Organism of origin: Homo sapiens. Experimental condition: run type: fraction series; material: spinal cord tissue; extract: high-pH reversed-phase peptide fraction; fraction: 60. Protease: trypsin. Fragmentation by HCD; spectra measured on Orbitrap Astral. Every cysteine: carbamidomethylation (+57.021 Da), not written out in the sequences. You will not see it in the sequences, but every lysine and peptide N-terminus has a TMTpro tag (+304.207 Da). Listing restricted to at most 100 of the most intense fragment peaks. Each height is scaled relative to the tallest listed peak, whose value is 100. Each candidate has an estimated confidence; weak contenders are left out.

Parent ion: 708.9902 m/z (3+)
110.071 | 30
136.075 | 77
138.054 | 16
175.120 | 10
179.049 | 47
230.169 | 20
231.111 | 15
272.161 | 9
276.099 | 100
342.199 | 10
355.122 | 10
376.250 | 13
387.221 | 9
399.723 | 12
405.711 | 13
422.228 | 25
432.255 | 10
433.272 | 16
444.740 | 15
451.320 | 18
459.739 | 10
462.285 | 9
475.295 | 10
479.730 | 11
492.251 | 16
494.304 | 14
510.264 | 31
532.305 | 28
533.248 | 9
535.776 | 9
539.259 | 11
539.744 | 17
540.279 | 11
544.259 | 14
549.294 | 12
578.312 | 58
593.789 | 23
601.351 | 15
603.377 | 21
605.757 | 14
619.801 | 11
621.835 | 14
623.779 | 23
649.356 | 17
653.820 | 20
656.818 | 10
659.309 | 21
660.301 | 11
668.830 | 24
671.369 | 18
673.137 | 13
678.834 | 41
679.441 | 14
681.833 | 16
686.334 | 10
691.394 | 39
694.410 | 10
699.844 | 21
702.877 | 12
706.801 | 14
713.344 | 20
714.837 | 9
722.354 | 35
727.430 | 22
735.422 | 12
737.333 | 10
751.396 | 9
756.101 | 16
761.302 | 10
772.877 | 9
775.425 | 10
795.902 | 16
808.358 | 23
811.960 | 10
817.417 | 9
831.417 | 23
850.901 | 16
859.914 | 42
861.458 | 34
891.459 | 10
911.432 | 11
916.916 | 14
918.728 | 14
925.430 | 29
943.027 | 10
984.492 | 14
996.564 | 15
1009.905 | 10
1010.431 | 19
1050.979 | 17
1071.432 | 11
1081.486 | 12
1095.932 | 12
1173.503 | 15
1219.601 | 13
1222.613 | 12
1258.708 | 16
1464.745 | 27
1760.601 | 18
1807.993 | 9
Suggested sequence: SGEITCYAMACTETAR - good, 90%
PTMs: only the fixed ones
Monoisotopic mass: 2123.9611 Da
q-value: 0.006
Protein's organism: Homo sapiens
What each peak is:
136.075 imm. Y
175.120 y1
578.312 b3
691.394 b4
737.333 y6
808.358 y7
1010.431 y9
1173.503 y10